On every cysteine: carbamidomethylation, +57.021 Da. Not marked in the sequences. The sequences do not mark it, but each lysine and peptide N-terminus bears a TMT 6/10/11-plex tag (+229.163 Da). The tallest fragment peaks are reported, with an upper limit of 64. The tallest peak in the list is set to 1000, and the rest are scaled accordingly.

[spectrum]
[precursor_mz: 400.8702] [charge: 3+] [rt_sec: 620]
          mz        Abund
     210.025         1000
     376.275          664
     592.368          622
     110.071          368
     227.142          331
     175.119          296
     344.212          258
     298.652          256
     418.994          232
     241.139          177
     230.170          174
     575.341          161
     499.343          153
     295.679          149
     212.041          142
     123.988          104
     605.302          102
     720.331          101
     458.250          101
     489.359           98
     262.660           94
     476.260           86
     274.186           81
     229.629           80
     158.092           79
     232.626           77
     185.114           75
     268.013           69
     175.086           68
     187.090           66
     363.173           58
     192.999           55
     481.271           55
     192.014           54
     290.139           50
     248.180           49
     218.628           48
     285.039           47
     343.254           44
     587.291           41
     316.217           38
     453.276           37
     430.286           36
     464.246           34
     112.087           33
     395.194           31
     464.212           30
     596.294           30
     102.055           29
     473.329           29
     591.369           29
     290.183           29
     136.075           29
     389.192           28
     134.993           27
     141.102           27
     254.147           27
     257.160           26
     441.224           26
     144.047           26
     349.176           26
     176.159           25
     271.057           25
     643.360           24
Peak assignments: 175.12 = y1 +R, 274.19 = y2 +V, 476.26 = y3 +W(ox), 605.30 = y4 +E, 720.33 = y5 +D, 344.21 = b1 +N, 481.27 = b2 +H, 241.14 = b2^2, 596.29 = b3 +D, 298.65 = b3^2, 363.17 = b4^2 +E, 464.21 = b5^2 +W(ox), 158.09 = y1-NH3, 257.16 = y2-NH3, 458.25 = y3-H2O, 587.29 = y4-H2O, 464.25 = b2-NH3, 232.63 = b2-NH3^2, 290.14 = b3-NH3^2, 316.22 = a1, 453.28 = a2, 395.19 = precursor-NH3^3, 102.06 = E immonium, 110.07 = H immonium, 112.09 = R-NH3 immonium, 230.17 = tag ion
Possible sequences:
  NHDEW(ox)VR (90%)
Formula: C49[13C]4H78N15[15N]O16
Calculated monoisotopic mass: 1199.5886 Da
Precursor mass error: +0.1 ppm
Share of listed intensity explained: 35%
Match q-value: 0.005
Protein match: FAD-binding protein (DQK91_10490, A0A6P1ZFW2)
Residues: 388-394
Organism: Oceanidesulfovibrio marinus
Order not shown by the fragments: none

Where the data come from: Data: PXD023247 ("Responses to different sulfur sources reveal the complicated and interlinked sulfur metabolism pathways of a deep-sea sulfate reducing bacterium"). The biological material was derived from Oceanidesulfovibrio marinus. Experimental condition: run type: fraction series; strain: CS1; material: cells. Proteins were proteolysed with trypsin. For these measurements the instrument was Q Exactive Plus and fragmentation was done by HCD.